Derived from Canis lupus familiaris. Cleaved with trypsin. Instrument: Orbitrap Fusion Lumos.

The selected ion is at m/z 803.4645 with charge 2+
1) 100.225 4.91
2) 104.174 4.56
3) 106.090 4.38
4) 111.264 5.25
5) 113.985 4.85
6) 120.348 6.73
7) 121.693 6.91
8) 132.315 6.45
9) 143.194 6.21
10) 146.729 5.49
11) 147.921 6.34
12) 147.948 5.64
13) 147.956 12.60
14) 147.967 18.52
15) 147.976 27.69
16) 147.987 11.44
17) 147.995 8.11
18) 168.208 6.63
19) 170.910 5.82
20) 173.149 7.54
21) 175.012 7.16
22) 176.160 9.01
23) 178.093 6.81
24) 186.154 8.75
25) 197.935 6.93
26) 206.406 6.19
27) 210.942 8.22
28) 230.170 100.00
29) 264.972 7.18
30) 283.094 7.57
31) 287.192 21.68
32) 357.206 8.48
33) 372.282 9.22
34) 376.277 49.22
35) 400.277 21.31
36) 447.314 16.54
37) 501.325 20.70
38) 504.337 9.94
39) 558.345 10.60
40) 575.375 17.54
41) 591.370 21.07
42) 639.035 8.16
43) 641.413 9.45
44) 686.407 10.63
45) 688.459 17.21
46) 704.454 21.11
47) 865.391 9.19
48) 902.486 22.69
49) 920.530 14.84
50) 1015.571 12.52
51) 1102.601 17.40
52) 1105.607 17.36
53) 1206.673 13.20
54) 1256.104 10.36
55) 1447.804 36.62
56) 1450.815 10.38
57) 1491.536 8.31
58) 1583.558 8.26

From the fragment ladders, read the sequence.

The neutral mass of the precursor (m/z 803.4645, 2+) is 1604.914 Da.

With water plus a proton (19.018) as the starting point, the y ladder from the C-terminus reads:
y1 376.277: +357.259 = K(+229.16)
y2 504.337: +128.060 = Q
y3 591.370: +87.033 = S
y4 704.454: +113.084 = L/I
y6 920.530: +216.076 = a gap (could be C + L/I, or D + T, or E + S, in either order)
y8 1105.607: +185.077 = a gap (could be A + N, or G + Q, in either order)
The last y ion falls 500.31 short of MH+, which corresponds to a gap that this step does not resolve

The b series is read from the N-terminus and starts from a proton (1.007):
b1 287.192: +286.185 = G with the terminal +229.16
b2 400.277: +113.085 = L/I
b3 501.325: +101.048 = T
b4 558.345: +57.020 = G
b5 686.407: +128.062 = Q
b7 902.486: +216.079 = a gap (could be C + L/I, or D + T, or E + S, in either order)
b8 1015.571: +113.085 = L/I
b9 1102.601: +87.030 = S
Delta (MH+ - H2O - last b): 485.31 = a gap (could be K(+229.16) + Q, in either order)

From these steps alone: [TMT6plex]-GLTGQ{216.079}LSQK[TMT6plex]. Each L may be isoleucine.

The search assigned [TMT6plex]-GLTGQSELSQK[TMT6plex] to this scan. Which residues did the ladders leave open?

Gap 216.079 -> SE (216.075)
The whole peptide comes to 1604.914 Da, against 1604.914 measured.

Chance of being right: 99%
Peak annotations: cleaved tag = 230.170; b1 = 287.192; a2 = 372.282; y1 = 376.277; b2 = 400.277; b3 = 501.325; y2 = 504.337; b4 = 558.345; y3 = 591.370; b5 = 686.407; y4 = 704.454; b7 = 902.486; y6 = 920.530; b8 = 1015.571; b9 = 1102.601; y8 = 1105.607